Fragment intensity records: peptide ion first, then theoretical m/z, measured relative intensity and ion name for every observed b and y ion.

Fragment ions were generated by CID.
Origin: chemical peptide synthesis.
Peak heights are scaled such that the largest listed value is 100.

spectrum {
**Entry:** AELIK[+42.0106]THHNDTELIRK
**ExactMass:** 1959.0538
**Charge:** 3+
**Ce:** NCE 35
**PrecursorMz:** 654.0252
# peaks
1) 201.0870; 10 = b2
2) 303.2139; 2 = y2
3) 314.1711; 15 = b3
4) 380.2398; 6 = y6 2+
5) 416.2980; 3 = y3
6) 427.2551; 4 = b4
7) 437.7533; 2 = y7 2+
8) 486.7667; 2 = b8 2+
9) 494.7747; 3 = y8 2+
10) 529.3820; 9 = y4
11) 543.7881; 8 = b9 2+
12) 563.3042; 13 = y9 2+
13) 597.3607; 8 = b5
14) 601.3016; 25 = b10 2+
15) 631.8336; 14 = y10 2+
16) 658.4246; 1 = y5
17) 682.3575; 23 = y11 2+
18) 698.4083; 2 = b6
19) 716.3468; 7 = b12 2+
20) 759.4723; 26 = y6
21) 767.4102; 100 = y12 2+
22) 772.8888; 4 = b13 2+
23) 823.9523; 82 = y13 2+
24) 829.4308; 2 = b14 2+
25) 835.4672; 3 = b7
26) 874.4993; 5 = y7
27) 880.4943; 93 = y14 2+
28) 907.4814; 5 = b15 2+
29) 945.0156; 2 = y15 2+
30) 972.5261; 2 = b8
31) 988.5422; 4 = y8
32) 1125.6011; 3 = y9
33) 1201.5961; 1 = b10
}

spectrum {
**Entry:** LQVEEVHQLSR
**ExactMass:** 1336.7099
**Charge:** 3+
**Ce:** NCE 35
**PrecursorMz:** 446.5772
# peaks
1) 242.1499; 14 = b2
2) 341.2183; 2 = b3
3) 370.2141; 5 = y6 2+
4) 499.2567; 12 = y8 2+
5) 503.2936; 2 = y4
6) 548.7909; 100 = y9 2+
7) 612.8202; 7 = y10 2+
8) 640.3525; 1 = y5
}

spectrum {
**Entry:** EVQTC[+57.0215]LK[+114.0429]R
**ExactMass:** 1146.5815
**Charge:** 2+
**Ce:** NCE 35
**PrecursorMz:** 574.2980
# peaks
1) 175.1190; 17 = y1
2) 229.1183; 6 = b2
3) 345.6894; 4 = y4 2+
4) 357.1768; 18 = b3
5) 396.2133; 14 = y5 2+
6) 417.2568; 37 = y2
7) 458.2245; 15 = b4
8) 460.2426; 100 = y6 2+
9) 487.2422; 3 = b7 2+
10) 509.7768; 27 = y7 2+
11) 530.3409; 60 = y3
12) 618.2552; 13 = b5
13) 690.3716; 69 = y4
14) 731.3392; 12 = b6
15) 791.4193; 99 = y5
16) 919.4778; 34 = y6
17) 973.4771; 28 = b7
18) 1018.5462; 6 = y7
}

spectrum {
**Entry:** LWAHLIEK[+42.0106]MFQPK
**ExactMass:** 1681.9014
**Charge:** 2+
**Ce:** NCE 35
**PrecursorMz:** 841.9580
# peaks
1) 244.1656; 10 = y2
2) 300.1707; 2 = b2
3) 367.7210; 3 = b6 2+
4) 371.2078; 5 = b3
5) 372.2242; 8 = y3
6) 410.7229; 1 = y6 2+
7) 508.2667; 18 = b4
8) 517.2951; 6 = b8 2+
9) 519.2925; 16 = y4
10) 582.8154; 10 = b9 2+
11) 588.3283; 1 = y9 2+
12) 621.3508; 55 = b5
13) 650.3331; 19 = y5
14) 656.8577; 54 = y10 2+
15) 692.3763; 59 = y11 2+
16) 720.3788; 2 = b11 2+
17) 734.4348; 38 = b6
18) 768.9052; 5 = b12 2+
19) 785.4160; 13 = y12 2+
20) 820.4386; 51 = y6
21) 863.4774; 17 = b7
22) 949.4811; 75 = y7
23) 1033.5829; 22 = b8
24) 1062.5652; 100 = y8
25) 1164.6234; 30 = b9
26) 1175.6493; 68 = y9
27) 1311.6918; 31 = b10
28) 1312.7083; 25 = y10
29) 1383.7454; 18 = y11
30) 1439.7504; 91 = b11
}

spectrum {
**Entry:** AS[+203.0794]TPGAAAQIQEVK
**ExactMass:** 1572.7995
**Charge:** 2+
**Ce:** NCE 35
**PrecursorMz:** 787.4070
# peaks
1) 246.1812; 2 = y2
2) 375.2238; 5 = y3
3) 463.2035; 1 = b3
4) 503.2824; 6 = y4
5) 556.3090; 100 = y11 2+
6) 616.3665; 5 = y5
7) 688.3148; 2 = b6
8) 744.4250; 6 = y6
9) 815.4622; 13 = y7
10) 886.4993; 11 = y8
11) 957.5364; 3 = y9
12) 1014.5579; 2 = y10
13) 1111.6106; 25 = y11
14) 1199.5902; 3 = b11
}

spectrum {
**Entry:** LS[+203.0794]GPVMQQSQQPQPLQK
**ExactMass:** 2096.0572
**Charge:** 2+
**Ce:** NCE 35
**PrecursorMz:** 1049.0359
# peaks
1) 485.3082; 60 = y4
2) 558.2770; 3 = b4
3) 710.4196; 100 = y6
4) 720.8668; 4 = y12 2+
5) 788.3859; 1 = b6
6) 818.9274; 37 = y14 2+
7) 838.4781; 9 = y7
8) 847.4382; 99 = y15 2+
9) 966.5367; 9 = y8
10) 992.4938; 4 = y16 2+
11) 1053.5687; 8 = y9
12) 1181.6273; 25 = y10
13) 1309.6859; 17 = y11
14) 1387.6522; 6 = b11
15) 1440.7263; 23 = y12
16) 1612.7635; 2 = b13
17) 1636.8475; 2 = y14
}

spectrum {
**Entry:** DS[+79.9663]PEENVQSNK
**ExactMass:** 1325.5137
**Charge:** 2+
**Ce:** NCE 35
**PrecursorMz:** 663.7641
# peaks
1) 261.1557; 5 = y2
2) 283.0326; 6 = b2
3) 348.1878; 46 = y3
4) 474.2251; 1 = y8 2+
5) 476.2463; 43 = y4
6) 509.1279; 10 = b4
7) 522.7515; 100 = y9 2+
8) 575.3148; 17 = y5
9) 606.2506; 88 = y10 2+
10) 638.1705; 33 = b5
11) 689.3577; 55 = y6
12) 752.2134; 6 = b6
13) 818.4003; 19 = y7
14) 851.2819; 16 = b7
15) 947.4429; 5 = y8
16) 979.3405; 12 = b8
17) 1044.4956; 18 = y9
18) 1066.3724; 2 = b9
19) 1180.4154; 3 = b10
}

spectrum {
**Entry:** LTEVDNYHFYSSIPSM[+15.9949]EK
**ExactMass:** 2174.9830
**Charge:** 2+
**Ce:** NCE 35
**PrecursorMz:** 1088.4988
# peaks
1) 423.1908; 2 = y3
2) 443.2500; 4 = b4
3) 510.2228; 4 = y4
4) 558.2770; 4 = b5
5) 607.2756; 100 = y5
6) 671.3108; 4 = y11 2+
7) 720.3597; 8 = y6
8) 807.3917; 12 = y7
9) 809.8640; 10 = y13 2+
10) 835.3832; 10 = b7
11) 867.3774; 8 = y14 2+
12) 894.4237; 25 = y8
13) 916.9116; 16 = y15 2+
14) 972.4421; 27 = b8
15) 981.4329; 10 = y16 2+
16) 1031.9568; 4 = y17 2+
17) 1057.4871; 63 = y9
18) 1119.5105; 22 = b9
19) 1204.5554; 27 = y10
20) 1282.5739; 24 = b10
21) 1341.6144; 31 = y11
22) 1369.6060; 12 = b11
23) 1456.6379; 8 = b12
24) 1504.6777; 6 = y12
25) 1569.7220; 57 = b13
26) 1618.7206; 8 = y13
27) 1733.7476; 4 = y14
}

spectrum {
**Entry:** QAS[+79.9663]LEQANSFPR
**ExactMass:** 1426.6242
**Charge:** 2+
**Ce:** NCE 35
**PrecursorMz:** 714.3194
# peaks
1) 272.1717; 52 = y2
2) 367.1013; 3 = b3
3) 410.2090; 1 = y7 2+
4) 419.2401; 38 = y3
5) 474.7303; 1 = y8 2+
6) 506.2722; 34 = y4
7) 531.2723; 1 = y9 2+
8) 609.2280; 11 = b5
9) 614.7715; 3 = y10 2+
10) 620.3151; 100 = y5
11) 650.2901; 13 = y11 2+
12) 691.3522; 47 = y6
13) 737.2866; 1 = b6
14) 808.3237; 4 = b7
15) 819.4108; 48 = y7
16) 922.3666; 3 = b8
17) 948.4534; 30 = y8
18) 1009.3986; 2 = b9
19) 1061.5375; 6 = y9
20) 1156.4670; 3 = b10
21) 1228.5358; 6 = y10
22) 1253.5198; 2 = b11
23) 1299.5729; 1 = y11
}